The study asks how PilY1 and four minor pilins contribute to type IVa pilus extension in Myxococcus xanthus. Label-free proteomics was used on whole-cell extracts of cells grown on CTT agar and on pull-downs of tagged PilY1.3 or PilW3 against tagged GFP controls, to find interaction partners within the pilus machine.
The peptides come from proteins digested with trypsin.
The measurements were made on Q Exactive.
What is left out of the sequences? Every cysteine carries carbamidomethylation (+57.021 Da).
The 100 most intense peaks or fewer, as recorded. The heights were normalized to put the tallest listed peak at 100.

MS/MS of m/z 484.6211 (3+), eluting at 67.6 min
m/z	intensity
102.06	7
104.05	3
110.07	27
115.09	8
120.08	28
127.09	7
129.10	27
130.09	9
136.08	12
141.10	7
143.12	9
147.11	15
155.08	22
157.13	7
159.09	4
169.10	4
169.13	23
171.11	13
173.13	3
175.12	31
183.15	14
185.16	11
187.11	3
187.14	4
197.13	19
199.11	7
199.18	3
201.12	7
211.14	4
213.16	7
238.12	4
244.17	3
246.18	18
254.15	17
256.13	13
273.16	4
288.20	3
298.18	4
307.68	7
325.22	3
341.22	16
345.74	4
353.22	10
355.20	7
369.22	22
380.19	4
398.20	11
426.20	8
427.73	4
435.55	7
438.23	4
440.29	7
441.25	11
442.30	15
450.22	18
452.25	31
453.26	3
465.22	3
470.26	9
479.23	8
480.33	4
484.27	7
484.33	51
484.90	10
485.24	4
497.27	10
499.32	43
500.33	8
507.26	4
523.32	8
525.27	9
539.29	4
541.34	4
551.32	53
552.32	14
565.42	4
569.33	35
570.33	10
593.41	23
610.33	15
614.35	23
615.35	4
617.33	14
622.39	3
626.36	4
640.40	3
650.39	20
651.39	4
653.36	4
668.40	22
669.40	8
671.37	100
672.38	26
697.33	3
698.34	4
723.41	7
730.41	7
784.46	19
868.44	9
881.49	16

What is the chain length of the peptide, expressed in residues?
15 residues long.

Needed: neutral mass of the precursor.
1450.841 Da, i.e. (m/z − 1.00728) × 3.

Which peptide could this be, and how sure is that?
VPTGLTVLGN[Deamidated]GPVVK [0.99]

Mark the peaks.
129.10 → y1-H2O
130.09 → y1-NH3
147.11 → y1
169.13 → a2
173.13 → y3^2
197.13 → b2
238.12 → internal PTG-H2O
246.18 → y2
254.15 → internal GPV
256.13 → internal PTG
298.18 → b3
307.68 → y6^2
353.22 → internal GPVV
355.20 → b4
369.22 → internal PTGL
442.30 → y4
470.26 → internal PTGLT
499.32 → y5
500.33 → y5 13C
541.34 → a6
551.32 → b6-H2O
552.32 → b6-H2O 13C
569.33 → b6
570.33 → b6 13C
614.35 → y6
640.40 → a7
650.39 → b7-H2O
651.39 → b7-H2O 13C
668.40 → b7
669.40 → b7 13C
671.37 → y7
672.38 → y7 13C
784.46 → y8

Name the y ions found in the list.
y1, y2, y3, y4, y5, y6, y7 and y8.